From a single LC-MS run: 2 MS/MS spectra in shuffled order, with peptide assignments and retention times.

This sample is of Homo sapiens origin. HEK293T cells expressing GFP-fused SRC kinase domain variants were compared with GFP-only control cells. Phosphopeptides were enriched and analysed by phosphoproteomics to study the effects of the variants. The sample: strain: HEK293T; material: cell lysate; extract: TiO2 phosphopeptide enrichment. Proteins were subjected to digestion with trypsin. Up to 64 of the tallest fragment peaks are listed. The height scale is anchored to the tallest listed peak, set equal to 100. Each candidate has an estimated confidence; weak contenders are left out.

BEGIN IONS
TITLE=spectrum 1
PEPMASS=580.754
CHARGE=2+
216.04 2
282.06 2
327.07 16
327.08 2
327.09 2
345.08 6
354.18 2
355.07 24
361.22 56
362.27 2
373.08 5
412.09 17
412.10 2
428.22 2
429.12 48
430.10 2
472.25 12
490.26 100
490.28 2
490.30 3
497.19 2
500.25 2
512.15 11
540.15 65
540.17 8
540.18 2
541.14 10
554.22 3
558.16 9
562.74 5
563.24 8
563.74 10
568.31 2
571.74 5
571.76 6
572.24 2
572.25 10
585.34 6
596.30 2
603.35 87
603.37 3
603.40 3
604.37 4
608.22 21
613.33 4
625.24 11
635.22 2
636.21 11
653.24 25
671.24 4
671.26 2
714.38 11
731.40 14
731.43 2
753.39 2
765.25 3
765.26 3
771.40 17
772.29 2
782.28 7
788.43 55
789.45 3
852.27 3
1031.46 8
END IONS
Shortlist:
#1 EY(+79.97)GQIESVR: high
Explained peaks:
imm. Y(ph) 216.04
a2 345.08
b2-H2O 355.07
y3 361.22
b2 373.08
b3-H2O 412.09
int GQIE 428.22
int Y(+79.97)GQ 429.12
b3 430.10
y4-H2O 472.25
y4 490.26
b4-H2O 540.15
b4-NH3 541.14
b4 558.16
precursor-H2O++ 571.74
precursor-NH3++ 572.24
y5-H2O 585.34
y5 603.35
b5-H2O 653.24
b5 671.24
y6-NH3 714.38
y6 731.40
y7-NH3 771.40
b6-H2O 782.28
y7 788.43
y8 1031.46
Retention time: 19.9 min

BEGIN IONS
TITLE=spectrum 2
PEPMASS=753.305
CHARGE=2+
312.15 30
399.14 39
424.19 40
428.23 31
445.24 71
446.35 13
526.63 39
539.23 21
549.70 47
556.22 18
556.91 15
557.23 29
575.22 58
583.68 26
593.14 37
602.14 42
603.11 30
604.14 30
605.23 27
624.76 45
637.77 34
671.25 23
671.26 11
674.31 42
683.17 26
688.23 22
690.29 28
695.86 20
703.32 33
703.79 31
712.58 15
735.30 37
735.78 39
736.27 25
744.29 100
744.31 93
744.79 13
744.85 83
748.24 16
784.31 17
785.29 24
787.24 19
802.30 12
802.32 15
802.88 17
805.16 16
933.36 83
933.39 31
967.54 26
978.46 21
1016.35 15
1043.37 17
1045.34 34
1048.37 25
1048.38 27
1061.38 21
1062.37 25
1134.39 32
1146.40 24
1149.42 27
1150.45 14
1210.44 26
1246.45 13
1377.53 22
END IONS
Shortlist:
#1 QEVTDMNY(+79.97)PSNK: high
Explained peaks:
y4 445.24
b5-NH3 556.22
y9++ 575.22
y10++ 624.76
y5-NH3 671.25
precursor-H2O++ 744.29
precursor-NH3++ 744.79
y6-H2O 784.31
y6-NH3 785.29
y6 802.32
y7 933.36
y8 1048.38
b8 1061.38
y9 1149.42
y11 1377.53
Retention time: 18.3 min